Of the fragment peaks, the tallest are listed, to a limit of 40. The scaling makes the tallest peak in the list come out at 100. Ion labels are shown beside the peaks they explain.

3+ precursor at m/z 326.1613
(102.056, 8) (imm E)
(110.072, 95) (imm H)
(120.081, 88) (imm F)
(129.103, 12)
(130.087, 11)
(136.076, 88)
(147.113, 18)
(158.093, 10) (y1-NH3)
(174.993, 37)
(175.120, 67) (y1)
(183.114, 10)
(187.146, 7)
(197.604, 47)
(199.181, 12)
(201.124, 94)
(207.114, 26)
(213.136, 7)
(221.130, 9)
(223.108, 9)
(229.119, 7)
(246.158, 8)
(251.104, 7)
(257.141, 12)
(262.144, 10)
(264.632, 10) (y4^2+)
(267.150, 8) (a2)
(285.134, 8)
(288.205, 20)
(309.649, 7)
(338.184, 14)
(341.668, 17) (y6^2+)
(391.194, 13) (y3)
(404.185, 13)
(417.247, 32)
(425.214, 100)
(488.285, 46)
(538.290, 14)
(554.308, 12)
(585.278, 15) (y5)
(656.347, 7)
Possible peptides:
- FFPGHESR: 0.99
Modified residues: none
Elemental formula: C45H61N13O12
Calculated monoisotopic mass: 975.4563 Da
Share of listed intensity explained: 32%
Bond coverage: 5 of 7
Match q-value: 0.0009
Observed mass: 975.462 Da
Residues the ladder does not order: E6-S7

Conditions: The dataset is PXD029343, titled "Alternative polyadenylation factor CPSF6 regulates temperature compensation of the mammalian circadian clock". The biological material was derived from Homo sapiens. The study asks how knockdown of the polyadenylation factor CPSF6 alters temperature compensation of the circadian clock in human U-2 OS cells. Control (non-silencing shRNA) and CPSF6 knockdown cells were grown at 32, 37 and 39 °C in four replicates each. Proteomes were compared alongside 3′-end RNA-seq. Conditions of this sample: strain: U-2 OS; material: cells. The enzyme used for digestion was trypsin. The spectra come from Q Exactive HF, and fragmentation was by HCD.